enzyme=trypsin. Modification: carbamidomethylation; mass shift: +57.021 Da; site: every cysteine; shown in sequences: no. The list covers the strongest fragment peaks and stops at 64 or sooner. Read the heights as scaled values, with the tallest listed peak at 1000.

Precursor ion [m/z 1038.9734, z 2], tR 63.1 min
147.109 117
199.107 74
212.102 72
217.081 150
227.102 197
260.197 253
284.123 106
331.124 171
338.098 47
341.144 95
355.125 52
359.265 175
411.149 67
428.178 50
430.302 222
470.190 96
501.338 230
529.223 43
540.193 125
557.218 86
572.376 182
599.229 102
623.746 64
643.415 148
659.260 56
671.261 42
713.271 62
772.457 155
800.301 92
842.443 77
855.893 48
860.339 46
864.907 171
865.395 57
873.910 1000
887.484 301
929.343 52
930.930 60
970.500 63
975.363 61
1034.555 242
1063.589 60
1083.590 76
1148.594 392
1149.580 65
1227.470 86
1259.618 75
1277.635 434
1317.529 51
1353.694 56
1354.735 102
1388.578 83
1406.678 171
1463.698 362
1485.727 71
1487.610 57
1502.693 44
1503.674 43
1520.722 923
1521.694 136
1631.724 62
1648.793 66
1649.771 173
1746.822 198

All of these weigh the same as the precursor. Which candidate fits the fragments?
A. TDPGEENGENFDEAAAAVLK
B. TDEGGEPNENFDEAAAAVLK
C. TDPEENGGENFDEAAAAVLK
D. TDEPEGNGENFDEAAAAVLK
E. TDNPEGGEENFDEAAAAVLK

Candidate E.

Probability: 99%
Annotation: 260.197 [y2], 359.265 [y3], 430.302 [y4], 501.338 [y5], 572.376 [y6], 643.415 [y7], 772.457 [y8], 887.484 [y9], 1034.555 [y10], 1148.594 [y11], 1277.635 [y12], 1406.678 [y13], 1463.698 [y14], 1520.722 [y15], 1649.771 [y16], 1746.822 [y17], 873.910 [y17 2+], 930.930 [y18 2+], 217.081 [b2], 331.124 [b3], 428.178 [b4], 557.218 [b5], 671.261 [b7], 800.301 [b8], 929.343 [b9], 1259.618 [y12-H2O], 864.907 [y17-H2O 2+], 865.395 [y17-NH3 2+], 411.149 [b4-NH3], 540.193 [b5-NH3], 529.223 [a5], 199.107 [internal-PE-CO], 212.102 [internal-NP], 227.102 [internal-PE], 284.123 [internal-PEG], 341.144 [internal-NPE], 470.190 [internal-PEGGE], 599.229 [internal-PEGGEE]